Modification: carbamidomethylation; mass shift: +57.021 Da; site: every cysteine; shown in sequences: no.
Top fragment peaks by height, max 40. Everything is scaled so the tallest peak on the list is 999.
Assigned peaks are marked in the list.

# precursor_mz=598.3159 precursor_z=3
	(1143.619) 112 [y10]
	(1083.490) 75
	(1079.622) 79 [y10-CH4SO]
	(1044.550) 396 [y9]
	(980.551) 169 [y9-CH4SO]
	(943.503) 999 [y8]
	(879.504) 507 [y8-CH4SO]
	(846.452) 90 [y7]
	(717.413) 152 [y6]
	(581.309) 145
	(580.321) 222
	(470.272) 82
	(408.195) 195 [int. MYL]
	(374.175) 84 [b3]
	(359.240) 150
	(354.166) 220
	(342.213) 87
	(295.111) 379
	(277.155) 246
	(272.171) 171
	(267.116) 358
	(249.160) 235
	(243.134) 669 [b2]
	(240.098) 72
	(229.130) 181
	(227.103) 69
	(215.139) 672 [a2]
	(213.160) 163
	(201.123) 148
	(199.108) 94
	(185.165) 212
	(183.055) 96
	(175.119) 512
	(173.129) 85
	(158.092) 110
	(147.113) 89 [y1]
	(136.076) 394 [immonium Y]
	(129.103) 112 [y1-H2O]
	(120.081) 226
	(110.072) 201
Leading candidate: LEMYLVTPEGLRPM(ox)K
Certainty: 0.99
Theoretical neutral mass: 1791.9263 Da
Matched intensity: 51%
Cleavages seen: 8 of 14
Order not shown by the fragments: L1-E2, Y4-L5, G10-M14

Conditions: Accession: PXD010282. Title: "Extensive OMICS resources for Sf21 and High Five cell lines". Organisms in this study: Spodoptera frugiperda and Trichoplusia ni. Conditions of this sample: strain: Sf21; material: cells; extract: tryptic peptides, high pH reversed-phase prefractionated; method: MaxQuant Andromeda peak list, HCD FTMS. The digesting enzyme was trypsin. The peak lists were processed by MaxQuant, which moves fragments of known charge to their 1+ m/z.